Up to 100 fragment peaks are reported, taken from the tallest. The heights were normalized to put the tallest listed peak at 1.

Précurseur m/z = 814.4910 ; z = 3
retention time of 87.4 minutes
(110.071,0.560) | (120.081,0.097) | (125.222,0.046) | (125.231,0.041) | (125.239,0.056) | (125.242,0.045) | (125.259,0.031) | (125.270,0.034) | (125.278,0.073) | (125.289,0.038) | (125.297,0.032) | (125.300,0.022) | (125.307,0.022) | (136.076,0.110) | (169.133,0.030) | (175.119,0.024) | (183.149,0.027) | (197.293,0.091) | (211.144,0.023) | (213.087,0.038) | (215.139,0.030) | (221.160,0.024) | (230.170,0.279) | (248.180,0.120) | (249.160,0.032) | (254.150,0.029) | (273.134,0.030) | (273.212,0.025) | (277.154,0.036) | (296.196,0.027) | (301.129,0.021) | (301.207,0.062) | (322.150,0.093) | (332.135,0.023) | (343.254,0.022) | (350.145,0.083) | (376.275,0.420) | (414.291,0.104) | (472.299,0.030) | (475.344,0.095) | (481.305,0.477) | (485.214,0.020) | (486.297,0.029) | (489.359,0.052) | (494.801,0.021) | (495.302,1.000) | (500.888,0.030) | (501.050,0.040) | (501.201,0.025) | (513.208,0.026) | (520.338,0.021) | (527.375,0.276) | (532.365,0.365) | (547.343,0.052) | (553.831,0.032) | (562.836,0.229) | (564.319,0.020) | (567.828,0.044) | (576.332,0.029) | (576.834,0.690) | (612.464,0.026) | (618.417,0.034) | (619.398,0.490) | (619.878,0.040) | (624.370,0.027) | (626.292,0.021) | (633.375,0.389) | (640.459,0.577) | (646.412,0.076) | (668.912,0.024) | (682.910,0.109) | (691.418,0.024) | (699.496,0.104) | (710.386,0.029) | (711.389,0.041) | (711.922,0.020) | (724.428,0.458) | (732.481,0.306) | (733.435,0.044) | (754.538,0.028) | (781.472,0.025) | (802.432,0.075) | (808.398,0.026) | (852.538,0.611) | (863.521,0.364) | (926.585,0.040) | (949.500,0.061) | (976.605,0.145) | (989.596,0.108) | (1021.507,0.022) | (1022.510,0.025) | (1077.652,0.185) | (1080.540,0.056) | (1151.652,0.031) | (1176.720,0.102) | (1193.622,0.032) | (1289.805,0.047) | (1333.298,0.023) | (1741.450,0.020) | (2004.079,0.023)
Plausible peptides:
1. (+229.16)-ALLLPDHYLVTIMLSGVK(+229.16) - very strong
Formula: C109[13C]8H195N23[15N]2O28S | Bonds covered: 16 of 17 | Order not shown by the fragments: P5-D6
Peak assignments:
  110.07 immonium H
  136.08 immonium Y
  183.15 internal-LP-CO
  211.14 internal-LP
  213.09 internal-PD
  215.14 internal-TI
  230.17 whole tag
  249.16 internal-YL-CO
  273.13 internal-HY-CO
  273.21 a1
  277.15 internal-YL
  301.13 internal-HY
  301.21 b1
  350.15 internal-PDH
  376.28 y1
  414.29 b2
  475.34 y2
  486.30 b7-H2O 2+
  495.30 b7 2+
  513.21 internal-PDHY
  527.38 b3
  532.37 y3
  567.83 b8-H2O 2+
  576.83 b8 2+
  612.46 a4
  619.40 y4
  624.37 b9-H2O 2+
  626.29 internal-PDHYL
  633.38 b9 2+
  640.46 b4
  682.91 b10 2+
  724.43 b11-H2O 2+
  732.48 y5
  733.44 b11 2+
  852.54 b6
  863.52 y6
  976.61 y7
  989.60 b7
  1077.65 y8
  1176.72 y9
  1289.81 y10

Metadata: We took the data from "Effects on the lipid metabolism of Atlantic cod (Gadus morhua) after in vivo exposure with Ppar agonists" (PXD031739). The sample was obtained from Gadus morhua. Juvenile male Atlantic cod were injected with the Ppar agonists WY-14,643 or GW501516 at low and high dose, or with solvent control. Liver proteomics with TMT 10-plex labelling was used to study effects on lipid metabolism. Sample conditions: material: liver. Proteolysis: trypsin. These are HCD spectra acquired on Q Exactive.